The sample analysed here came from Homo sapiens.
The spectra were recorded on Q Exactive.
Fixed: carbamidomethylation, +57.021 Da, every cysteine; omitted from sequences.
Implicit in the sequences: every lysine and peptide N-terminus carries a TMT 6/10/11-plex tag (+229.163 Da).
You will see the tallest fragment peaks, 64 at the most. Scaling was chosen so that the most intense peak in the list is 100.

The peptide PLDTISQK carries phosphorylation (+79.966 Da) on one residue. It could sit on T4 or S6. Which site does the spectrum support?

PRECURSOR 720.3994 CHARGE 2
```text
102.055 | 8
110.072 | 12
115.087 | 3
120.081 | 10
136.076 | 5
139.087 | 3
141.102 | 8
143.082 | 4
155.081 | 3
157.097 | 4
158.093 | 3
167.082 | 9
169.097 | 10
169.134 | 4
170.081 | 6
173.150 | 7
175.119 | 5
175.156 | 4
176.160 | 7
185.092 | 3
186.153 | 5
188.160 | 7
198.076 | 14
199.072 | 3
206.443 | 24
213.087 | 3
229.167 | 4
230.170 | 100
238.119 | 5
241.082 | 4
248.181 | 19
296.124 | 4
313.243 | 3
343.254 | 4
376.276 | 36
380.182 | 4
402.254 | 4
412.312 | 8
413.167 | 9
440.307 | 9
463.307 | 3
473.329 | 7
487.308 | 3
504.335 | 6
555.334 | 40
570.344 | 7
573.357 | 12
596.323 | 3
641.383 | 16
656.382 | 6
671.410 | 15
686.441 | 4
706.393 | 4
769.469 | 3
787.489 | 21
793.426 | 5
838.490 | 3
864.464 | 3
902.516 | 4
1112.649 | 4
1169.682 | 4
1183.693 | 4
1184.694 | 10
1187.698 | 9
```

The modification is located at S6, i.e. PLDTIS[+79.9663]QK. For b4 at 656.382 and b5 at 769.469, S6 gives a match and placement on T4 gives none.

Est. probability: 99%
Interpreted peaks: 376.276 -> y1, 504.335 -> y2, 440.307 -> b2, 555.334 -> b3, 656.382 -> b4, 769.469 -> b5, 487.308 -> y2-17, 573.357 -> y3-98, 686.441 -> y4-98, 787.489 -> y5-98, 902.516 -> y6-98, 838.490 -> b6-98, 412.312 -> a2, 671.410 -> p-98(2+), 230.170 -> cleaved tag